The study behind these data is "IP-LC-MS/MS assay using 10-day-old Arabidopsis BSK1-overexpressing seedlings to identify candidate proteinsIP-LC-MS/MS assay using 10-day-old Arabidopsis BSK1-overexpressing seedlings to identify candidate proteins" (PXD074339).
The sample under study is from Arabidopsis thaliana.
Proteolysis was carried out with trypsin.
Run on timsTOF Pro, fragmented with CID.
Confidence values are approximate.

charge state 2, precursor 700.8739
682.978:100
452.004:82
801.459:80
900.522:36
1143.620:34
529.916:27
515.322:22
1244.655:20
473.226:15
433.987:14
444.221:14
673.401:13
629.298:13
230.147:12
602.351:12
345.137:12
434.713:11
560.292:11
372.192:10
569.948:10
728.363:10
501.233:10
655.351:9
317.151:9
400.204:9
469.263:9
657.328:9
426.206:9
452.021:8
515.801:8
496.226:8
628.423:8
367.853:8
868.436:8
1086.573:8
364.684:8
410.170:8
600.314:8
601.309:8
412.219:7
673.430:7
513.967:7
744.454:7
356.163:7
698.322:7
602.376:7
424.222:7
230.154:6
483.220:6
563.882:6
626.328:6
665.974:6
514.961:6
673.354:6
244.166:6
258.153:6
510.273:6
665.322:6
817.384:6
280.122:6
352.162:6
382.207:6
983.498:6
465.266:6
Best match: (+57.02)-VTGGEVGAASSLAPK, moderate, 80%; or something unlisted, very weak, 20%
Neutral mass: 1399.733 Da
Fragment ions:
ion	m/z
y_2	244.166
y_5	515.322
y_6	602.351
y_7	673.401
y_9	801.459
y_10	900.522
y_12	1086.573
y_13	1143.620
y_14	1244.655
b_4	372.192
b_5	501.233
b_6	600.314
b_7	657.328
b_8	728.363
b_5-H2O	483.220
b_10-H2O	868.436
a_2	230.147